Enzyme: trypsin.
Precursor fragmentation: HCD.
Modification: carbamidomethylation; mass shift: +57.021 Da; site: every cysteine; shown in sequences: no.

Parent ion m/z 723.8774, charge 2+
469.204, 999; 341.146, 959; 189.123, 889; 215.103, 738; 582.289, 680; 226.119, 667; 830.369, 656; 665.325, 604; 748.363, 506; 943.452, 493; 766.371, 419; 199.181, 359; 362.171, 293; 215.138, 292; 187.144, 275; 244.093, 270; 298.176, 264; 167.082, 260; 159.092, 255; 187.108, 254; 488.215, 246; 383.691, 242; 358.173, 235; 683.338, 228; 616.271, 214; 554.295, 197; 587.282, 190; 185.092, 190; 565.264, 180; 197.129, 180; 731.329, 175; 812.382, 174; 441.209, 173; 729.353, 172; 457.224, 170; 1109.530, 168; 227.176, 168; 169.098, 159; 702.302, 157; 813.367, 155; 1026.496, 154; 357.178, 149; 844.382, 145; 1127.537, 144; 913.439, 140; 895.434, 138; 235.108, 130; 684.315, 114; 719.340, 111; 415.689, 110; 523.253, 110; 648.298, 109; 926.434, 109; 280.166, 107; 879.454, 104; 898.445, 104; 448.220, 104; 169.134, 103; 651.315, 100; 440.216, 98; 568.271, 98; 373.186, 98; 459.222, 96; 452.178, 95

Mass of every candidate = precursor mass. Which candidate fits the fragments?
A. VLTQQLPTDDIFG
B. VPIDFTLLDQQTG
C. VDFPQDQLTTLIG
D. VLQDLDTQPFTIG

The answer is C. Matched b and y ions stand at 0 for A, 1 for B, 8 for C and 1 for D.

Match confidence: confident
Ions assigned: 187.108 (a2), 189.123 (y2), 215.103 (b2), 341.146 (internal PQD), 357.178 (internal DQL), 362.171 (b3), 373.186 (internal FPQ), 441.209 (b4-18), 459.222 (b4), 469.204 (internal PQDQ), 488.215 (internal DFPQ), 582.289 (internal PQDQL), 587.282 (b5), 683.338 (internal PQDQLT), 702.302 (b6), 830.369 (b7), 943.452 (b8), 1026.496 (b9-18), 1127.537 (b10-18)